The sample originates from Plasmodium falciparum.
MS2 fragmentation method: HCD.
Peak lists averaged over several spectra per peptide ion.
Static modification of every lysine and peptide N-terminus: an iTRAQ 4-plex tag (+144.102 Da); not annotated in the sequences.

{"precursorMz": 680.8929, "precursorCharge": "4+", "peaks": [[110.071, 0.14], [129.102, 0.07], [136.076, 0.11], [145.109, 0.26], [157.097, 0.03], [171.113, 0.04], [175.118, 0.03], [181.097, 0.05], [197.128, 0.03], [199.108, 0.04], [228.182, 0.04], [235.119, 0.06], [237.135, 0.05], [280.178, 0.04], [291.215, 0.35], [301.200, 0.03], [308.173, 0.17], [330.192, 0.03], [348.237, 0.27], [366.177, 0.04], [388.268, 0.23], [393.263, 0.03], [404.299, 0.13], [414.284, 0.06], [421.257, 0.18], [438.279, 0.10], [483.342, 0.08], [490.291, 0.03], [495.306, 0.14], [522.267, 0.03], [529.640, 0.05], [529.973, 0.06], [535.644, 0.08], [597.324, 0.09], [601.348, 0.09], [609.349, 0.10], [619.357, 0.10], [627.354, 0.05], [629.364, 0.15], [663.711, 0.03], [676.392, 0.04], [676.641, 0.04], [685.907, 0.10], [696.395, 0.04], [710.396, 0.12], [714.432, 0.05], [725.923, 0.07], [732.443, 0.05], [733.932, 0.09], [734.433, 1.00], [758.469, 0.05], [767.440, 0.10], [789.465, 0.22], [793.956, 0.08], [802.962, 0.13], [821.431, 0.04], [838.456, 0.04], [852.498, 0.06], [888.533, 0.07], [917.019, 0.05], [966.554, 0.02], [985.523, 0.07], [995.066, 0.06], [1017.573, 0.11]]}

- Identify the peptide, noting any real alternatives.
  YIPTLGVEVHPLKFQTNFGK
Est. probability: 99%
Close rivals: none in contention

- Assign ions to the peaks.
  110.07 -> Imm-H, 129.10 -> internal GV-CO, 136.08 -> Imm-Y, 145.11 -> intact tag, 157.10 -> internal GV, 171.11 -> internal LG, 181.10 -> internal PT-H2O, 199.11 -> internal PT, 235.12 -> internal HP, 237.14 -> internal VH, 280.18 -> a1, 291.22 -> y1, 308.17 -> b1, 348.24 -> y2, 366.18 -> internal EVH, 393.26 -> a2, 421.26 -> b2, 483.34 -> internal PLK, 495.31 -> y3, 535.64 -> y11(3+), 597.32 -> internal PTLGVE, 601.35 -> b4-H2O, 609.35 -> y4, 619.36 -> b4, 627.35 -> b10(2+), 629.36 -> y8(2+), 663.71 -> y15(3+), 676.39 -> precursor-H2O(4+), 676.64 -> precursor-NH3(4+), 685.91 -> y9(2+), 710.40 -> y5, 714.43 -> b5-H2O, 725.92 -> y10-NH3(2+), 732.44 -> b5, 734.43 -> y10(2+), 758.47 -> internal PLKFQ, 767.44 -> y18(3+), 789.47 -> b6, 793.96 -> y11-H2O(2+), 802.96 -> y11(2+), 821.43 -> y6-NH3, 838.46 -> y6, 852.50 -> y12(2+), 888.53 -> b7, 917.02 -> y13(2+), 966.55 -> y14(2+), 985.52 -> y7, 995.07 -> y15(2+), 1017.57 -> b8

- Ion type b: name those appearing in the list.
  b1, b2, b4, b5, b6, b7, b8 and b10.